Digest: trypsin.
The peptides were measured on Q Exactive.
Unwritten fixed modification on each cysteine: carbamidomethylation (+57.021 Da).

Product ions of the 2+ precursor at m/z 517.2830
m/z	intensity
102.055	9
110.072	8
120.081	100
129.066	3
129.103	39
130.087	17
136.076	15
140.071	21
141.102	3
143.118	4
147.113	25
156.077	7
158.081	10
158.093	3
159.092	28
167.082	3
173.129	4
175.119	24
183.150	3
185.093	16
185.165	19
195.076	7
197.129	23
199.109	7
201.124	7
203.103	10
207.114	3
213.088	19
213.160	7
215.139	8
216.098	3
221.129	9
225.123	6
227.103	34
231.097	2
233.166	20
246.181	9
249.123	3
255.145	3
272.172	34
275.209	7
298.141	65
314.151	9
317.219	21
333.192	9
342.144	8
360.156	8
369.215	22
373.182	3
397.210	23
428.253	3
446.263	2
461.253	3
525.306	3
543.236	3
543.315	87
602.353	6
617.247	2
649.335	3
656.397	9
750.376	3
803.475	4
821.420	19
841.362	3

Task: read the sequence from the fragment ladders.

Converting the precursor at m/z 517.2830 (2+) to neutral mass gives 1032.551 Da.

y ladder (C-terminus first), start = water + proton (19.018):
y1 147.113: +128.095 = K
y2 246.181: +99.068 = V
y3 317.219: +71.038 = A
y4 446.263: +129.044 = E
y5 543.315: +97.052 = P
y6 656.397: +113.082 = L/I
y7 803.475: +147.078 = F
Gap between the last y ion and the whole peptide (MH+): 230.08 = a gap that fits E + T (order open)

Sequence with mass gaps: [gap 230.08]FLPEAVK. Leu and Ile weigh the same, so both are written L.

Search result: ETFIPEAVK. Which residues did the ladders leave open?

ET accounts for the 230.08 gap (calc. 230.090).
Total: 1032.549 Da calculated, 1032.551 Da from the precursor.

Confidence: 99%
Marked peaks: 102.055 [a1], 120.081 [immonium F], 129.103 [y1-H2O], 130.087 [y1-NH3], 147.113 [y1], 203.103 [a2], 213.088 [b2-H2O], 231.097 [b2], 246.181 [y2], 298.141 [internal PEA], 317.219 [y3], 360.156 [b3-H2O], 397.210 [internal PEAV], 428.253 [y4-H2O], 446.263 [y4], 525.306 [y5-H2O], 543.315 [y5], 656.397 [y6], 803.475 [y7]